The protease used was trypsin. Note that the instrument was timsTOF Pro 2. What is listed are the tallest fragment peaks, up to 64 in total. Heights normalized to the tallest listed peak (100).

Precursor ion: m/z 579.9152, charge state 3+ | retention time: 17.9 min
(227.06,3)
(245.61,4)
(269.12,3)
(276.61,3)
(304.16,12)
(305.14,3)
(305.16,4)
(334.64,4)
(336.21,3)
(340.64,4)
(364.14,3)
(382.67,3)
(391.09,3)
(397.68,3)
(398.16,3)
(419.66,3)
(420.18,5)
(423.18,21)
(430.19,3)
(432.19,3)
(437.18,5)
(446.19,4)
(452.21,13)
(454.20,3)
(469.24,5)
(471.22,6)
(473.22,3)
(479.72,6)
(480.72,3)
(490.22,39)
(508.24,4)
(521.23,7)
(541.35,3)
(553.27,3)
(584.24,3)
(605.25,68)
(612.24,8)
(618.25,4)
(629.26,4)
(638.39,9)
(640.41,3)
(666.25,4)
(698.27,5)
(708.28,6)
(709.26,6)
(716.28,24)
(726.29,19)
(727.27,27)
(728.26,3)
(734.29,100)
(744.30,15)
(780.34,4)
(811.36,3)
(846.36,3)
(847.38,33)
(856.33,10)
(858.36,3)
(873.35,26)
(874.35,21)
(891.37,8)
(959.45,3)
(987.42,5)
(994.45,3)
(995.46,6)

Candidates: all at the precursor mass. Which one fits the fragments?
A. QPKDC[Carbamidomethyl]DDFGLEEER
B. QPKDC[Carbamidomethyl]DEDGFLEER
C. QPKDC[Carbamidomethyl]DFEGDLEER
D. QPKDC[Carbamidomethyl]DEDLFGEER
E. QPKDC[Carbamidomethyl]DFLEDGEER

The answer is E. Count the b and y ions that match: 5 for A, 7 for B, 8 for C, 9 for D and 12 for E.

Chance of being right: 99%
Fragment assignments: 245.61 (y4^2+), 304.16 (y2), 336.21 (b3-18), 364.14 (b6-17^2+), 391.09 (internal DC[Carbamidomethyl]D), 437.18 (b7-18^2+), 446.19 (b7^2+), 452.21 (b4-17), 469.24 (b4), 490.22 (y4), 605.25 (y5), 612.24 (b5-17), 629.26 (b5), 716.28 (y6-18), 726.29 (b6-18), 727.27 (b6-17), 734.29 (y6), 744.30 (b6), 847.38 (y7), 873.35 (b7-18), 874.35 (b7-17), 891.37 (b7), 987.42 (b8-17), 994.45 (y8)